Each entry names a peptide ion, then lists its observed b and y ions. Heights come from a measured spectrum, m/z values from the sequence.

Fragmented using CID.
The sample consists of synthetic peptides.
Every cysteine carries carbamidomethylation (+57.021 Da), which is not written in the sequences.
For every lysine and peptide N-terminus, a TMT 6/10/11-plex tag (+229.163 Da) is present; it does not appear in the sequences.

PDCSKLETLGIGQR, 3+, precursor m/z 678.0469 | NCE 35
360.199 3 (y3)
442.250 41 (b2)
473.283 4 (y4)
523.789 9 (b5^2+)
530.305 10 (y5)
580.331 12 (b6^2+)
602.281 4 (b3)
644.852 41 (b7^2+)
689.313 2 (b4)
695.376 15 (b8^2+)
715.930 8 (y11^2+)
744.436 20 (y7)
751.918 19 (b9^2+)
780.429 55 (b10^2+)
795.945 100 (y12^2+)
836.971 24 (b11^2+)
853.459 4 (y13^2+)
865.482 14 (b12^2+)
873.479 11 (y8)
929.511 37 (b13^2+)
986.563 7 (y9)

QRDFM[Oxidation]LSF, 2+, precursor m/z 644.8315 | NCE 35
253.118 10 (y2)
358.229 5 (b1)
366.202 3 (y3)
388.716 5 (b4^2+)
462.234 19 (b5^2+)
466.221 1 (y7^2+)
513.238 6 (y4)
514.330 6 (b2)
518.776 26 (b6^2+)
562.292 100 (b7^2+)
629.357 87 (b3)
660.306 12 (y5)
776.425 5 (b4)
923.461 5 (b5)
931.434 4 (y7)
1036.545 5 (b6)
1123.577 2 (b7)

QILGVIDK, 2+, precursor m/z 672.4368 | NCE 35
358.229 48 (b1)
376.276 100 (y1)
471.313 49 (b2)
491.303 21 (y2)
584.397 52 (b3)
604.387 34 (y3)
641.418 20 (b4)
703.455 13 (y4)
740.487 37 (b5)
760.477 65 (y5)
853.571 17 (b6)
873.561 56 (y6)
968.598 94 (b7)
986.645 52 (y7)

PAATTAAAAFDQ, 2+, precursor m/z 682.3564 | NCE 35
262.103 34 (y2)
398.260 4 (b2)
409.172 47 (y3)
469.297 11 (b3)
480.209 47 (y4)
551.246 62 (y5)
570.345 7 (b4)
622.283 30 (y6)
671.393 6 (b5)
693.320 4 (y7)
742.430 30 (b6)
794.368 6 (y8)
813.467 55 (b7)
884.504 84 (b8)
895.416 6 (y9)
955.541 100 (b9)
966.453 3 (y10)
1102.609 65 (b10)
1217.636 27 (b11)